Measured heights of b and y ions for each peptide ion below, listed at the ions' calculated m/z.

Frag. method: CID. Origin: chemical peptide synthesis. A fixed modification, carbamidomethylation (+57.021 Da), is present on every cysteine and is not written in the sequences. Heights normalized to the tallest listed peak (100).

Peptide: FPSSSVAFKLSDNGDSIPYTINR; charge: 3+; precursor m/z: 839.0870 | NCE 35
245.128   1 [b2+]
289.162   1 [y2+]
332.160   1 [b3+]
382.208   6 [y6++]
402.246   2 [y3+]
419.193   1 [b4+]
476.250   1 [b9++]
482.267   1 [y8++]
503.294   4 [y4+]
506.225   1 [b5+]
568.291   1 [y10++]
576.308   1 [b11++]
605.293   4 [b6+]
625.312   1 [y11++]
633.822   4 [b12++]
666.357   5 [y5+]
676.330   5 [b7+]
719.354   3 [b14++]
726.342   5 [y13++]
763.410   100 [y6+]
776.868   12 [b15++]
782.884   7 [y14++]
820.384   17 [b16++]
823.398   8 [b8+]
846.931   1 [y15++]
876.494   14 [y7+]
876.926   14 [b17++]
920.465   5 [y16++]
925.452   3 [b18++]
951.493   3 [b9+]
955.984   5 [y17++]
963.526   10 [y8+]
1005.518   3 [y18++]
1006.984   6 [b19++]
1049.034   4 [y19++]
1057.507   2 [b20++]
1064.578   3 [b10+]
1078.553   4 [y9+]
1092.550   4 [y20++]
1114.050   2 [b21++]
1136.066   23 [y21++]
1151.609   3 [b11+]
1171.071   1 [b22++]
1184.593   4 [y22++]
1249.617   6 [y11+]
1266.636   1 [b12+]
1364.644   1 [y12+]
1380.679   1 [b13+]
1437.701   1 [b14+]
1451.676   1 [y13+]
1552.728   1 [b15+]
1639.760   1 [b16+]
1692.855   1 [y15+]
1752.844   2 [b17+]

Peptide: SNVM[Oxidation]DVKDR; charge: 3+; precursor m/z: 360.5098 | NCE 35
145.577   1 [y2++]
175.119   6 [y1+]
202.082   19 [b2+]
209.624   3 [y3++]
259.158   77 [y4++]
290.146   3 [y2+]
301.151   4 [b3+]
316.672   8 [y5++]
390.189   33 [y6++]
395.692   1 [b7++]
418.241   6 [y3+]
439.724   100 [y7++]
448.186   2 [b4+]
496.745   12 [y8++]
517.309   1 [y4+]
563.213   7 [b5+]
632.336   1 [y5+]
662.281   1 [b6+]

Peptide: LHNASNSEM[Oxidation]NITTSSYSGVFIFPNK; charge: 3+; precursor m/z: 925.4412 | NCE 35
261.156   1 [y2+]
262.135   1 [b5++]
319.156   1 [b6++]
358.208   45 [y3+]
362.672   1 [b7++]
365.193   1 [b3+]
383.218   1 [y6++]
427.194   1 [b8++]
436.230   1 [b4+]
461.263   1 [y8++]
500.711   1 [b9++]
504.779   3 [y9++]
505.277   100 [y4+]
523.262   1 [b5+]
557.733   4 [b10++]
586.311   1 [y10++]
614.275   14 [b11++]
618.361   16 [y5+]
629.827   1 [y11++]
637.305   2 [b6+]
664.799   9 [b12++]
673.343   3 [y12++]
715.322   8 [b13++]
723.867   2 [y13++]
724.337   3 [b7+]
758.838   7 [b14++]
765.429   51 [y6+]
774.391   4 [y14++]
802.354   16 [b15++]
830.933   2 [y15++]
853.380   3 [b8+]
864.498   11 [y7+]
883.886   31 [b16++]
927.402   1 [b17++]
955.913   5 [b18++]
961.472   2 [y17++]
1000.415   4 [b9+]
1008.551   55 [y9+]
1069.509   2 [y19++]
1114.458   5 [b10+]
1171.615   29 [y10+]
1205.565   1 [y22++]
1227.542   14 [b11+]
1258.647   20 [y11+]
1262.587   1 [y23++]
1328.590   6 [b12+]
1345.679   12 [y12+]
1429.638   3 [b13+]
1446.726   8 [y13+]
1516.670   1 [b14+]
1547.774   13 [y14+]
1603.702   1 [b15+]
1660.858   1 [y15+]
1766.765   1 [b16+]
1774.901   1 [y16+]
1853.797   1 [b17+]

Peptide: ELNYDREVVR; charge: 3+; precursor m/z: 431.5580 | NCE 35
175.119   3 [y1+]
187.132   3 [y3++]
243.134   2 [b2+]
251.653   1 [y4++]
274.187   25 [y2+]
329.703   12 [y5++]
357.177   1 [b3+]
373.256   12 [y3+]
387.217   100 [y6++]
396.188   4 [b6++]
460.709   1 [b7++]
468.749   43 [y7++]
502.298   39 [y4+]
510.243   1 [b8++]
520.240   1 [b4+]
525.770   34 [y8++]
658.399   1 [y5+]
773.426   1 [y6+]

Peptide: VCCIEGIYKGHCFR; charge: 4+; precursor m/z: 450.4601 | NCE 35
175.119   2 [y1+]
226.104   2 [y5+++]
241.613   3 [y3++]
260.106   15 [b2+]
310.142   1 [y4++]
322.187   3 [y2+]
323.157   4 [y7+++]
338.653   2 [y5++]
360.852   4 [y8+++]
379.859   32 [y9+++]
402.700   5 [y6++]
420.137   7 [b3+]
422.873   4 [y10+++]
460.568   5 [y11+++]
484.232   33 [y7++]
493.218   1 [b12+++]
513.911   87 [y12+++]
533.221   18 [b4+]
540.774   4 [y8++]
542.240   1 [b13+++]
562.267   10 [b9++]
567.255   69 [y13+++]
569.285   100 [y9++]
619.277   1 [y4+]
633.806   24 [y10++]
659.308   2 [b11++]
662.264   5 [b5+]
676.298   4 [y5+]
690.348   3 [y11++]
719.285   7 [b6+]
804.393   1 [y6+]
812.857   1 [b13++]
832.369   1 [b7+]
967.457   1 [y7+]

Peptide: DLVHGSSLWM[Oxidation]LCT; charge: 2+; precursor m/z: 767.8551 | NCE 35
229.118   1 [b2+]
280.096   19 [y2+]
305.153   1 [b6++]
328.187   2 [b3+]
393.180   11 [y3+]
405.211   1 [b8++]
465.246   4 [b4+]
498.251   1 [b9++]
522.267   7 [b5+]
540.216   25 [y4+]
571.769   23 [b10++]
604.265   2 [y10++]
609.299   10 [b6+]
628.311   39 [b11++]
653.800   7 [y11++]
696.331   10 [b7+]
708.326   100 [b12++]
710.342   6 [y12++]
726.295   35 [y5+]
809.415   32 [b8+]
839.379   5 [y6+]
926.411   7 [y7+]
995.495   50 [b9+]
1013.443   2 [y8+]
1070.464   3 [y9+]
1142.530   44 [b10+]
1207.523   5 [y10+]
1255.614   75 [b11+]
1306.592   1 [y11+]
1415.645   1 [b12+]

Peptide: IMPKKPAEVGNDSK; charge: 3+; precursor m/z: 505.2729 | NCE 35
147.113   1 [y1+]
175.090   1 [y3++]
232.111   1 [y4++]
234.145   20 [y2+]
245.132   10 [b2+]
260.622   1 [y5++]
299.691   1 [b5++]
310.156   1 [y6++]
342.185   1 [b3+]
348.217   1 [b6++]
374.677   1 [y7++]
383.736   1 [b7++]
410.196   1 [y8++]
448.257   1 [b8++]
458.722   1 [y9++]
463.215   1 [y4+]
470.280   1 [b4+]
520.236   3 [y5+]
522.770   3 [y10++]
526.302   1 [b10++]
583.324   1 [b11++]
586.817   2 [y11++]
598.375   1 [b5+]
619.305   4 [y6+]
635.344   100 [y12++]
640.837   56 [b12++]
684.353   2 [b13++]
695.427   1 [b6+]
700.864   4 [y13++]
748.347   1 [y7+]
766.464   1 [b7+]
819.384   1 [y8+]
895.507   1 [b8+]
916.437   6 [y9+]
1044.532   2 [y10+]

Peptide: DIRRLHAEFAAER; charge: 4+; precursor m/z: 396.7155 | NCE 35
175.119   9 [y1+]
181.112   1 [b4+++]
188.103   7 [y3++]
193.113   1 [b3++]
223.622   7 [y4++]
229.118   2 [b2+]
264.493   1 [b6+++]
271.164   1 [b4++]
288.172   4 [b7+++]
297.156   11 [y5++]
304.162   25 [y2+]
310.819   1 [y8+++]
327.706   2 [b5++]
331.186   32 [b8+++]
348.514   1 [y9+++]
375.199   100 [y3+]
380.209   35 [b9+++]
385.219   8 [b3+]
396.235   1 [b6++]
397.196   1 [y7++]
400.548   1 [y10+++]
403.888   10 [b10+++]
431.754   8 [b7++]
446.236   26 [y4+]
452.581   6 [y11+++]
470.581   7 [b12+++]
490.276   7 [y12+++]
496.275   56 [b8++]
522.267   1 [y9++]
541.320   1 [b4+]
569.809   94 [b9++]
593.304   8 [y5+]
600.318   1 [y10++]
605.328   28 [b10++]
640.847   3 [b11++]
654.405   1 [b5+]
678.368   1 [y11++]
705.368   1 [b12++]
722.347   1 [y6+]
991.543   1 [b8+]

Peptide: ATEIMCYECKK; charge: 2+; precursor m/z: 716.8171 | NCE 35
275.208   4 [y2+]
302.135   7 [b3+]
364.176   1 [y5++]
415.219   14 [b4+]
435.238   14 [y3+]
444.191   5 [y6++]
546.259   8 [b5+]
564.281   14 [y4+]
566.253   31 [y8++]
630.775   44 [y9++]
681.299   25 [y10++]
706.290   1 [b6+]
727.344   18 [y5+]
869.353   8 [b7+]
887.375   68 [y6+]
998.396   3 [b8+]
1018.415   100 [y7+]
1131.500   23 [y8+]
1158.426   3 [b9+]
1260.542   7 [y9+]
1286.521   3 [b10+]

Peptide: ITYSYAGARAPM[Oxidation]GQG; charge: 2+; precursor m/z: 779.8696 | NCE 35
261.119   1 [y3+]
378.202   1 [b3+]
402.195   1 [y8++]
408.155   1 [y4+]
465.234   4 [b4+]
466.224   1 [y10++]
492.251   1 [b9++]
505.208   61 [y5+]
547.756   1 [y11++]
576.245   49 [y6+]
576.296   49 [b11++]
591.272   2 [y12++]
628.298   8 [b5+]
649.814   6 [b12++]
672.804   24 [y13++]
678.324   3 [b13++]
699.335   10 [b6+]
723.328   3 [y14++]
732.346   37 [y7+]
742.354   79 [b14++]
756.356   4 [b7+]
803.383   15 [y8+]
827.393   6 [b8+]
860.404   60 [y9+]
931.441   48 [y10+]
983.495   65 [b9+]
1054.532   100 [b10+]
1094.505   12 [y11+]
1151.584   2 [b11+]
1181.537   11 [y12+]
1298.620   10 [b12+]
1344.600   3 [y13+]
1355.641   4 [b13+]
1445.648   1 [y14+]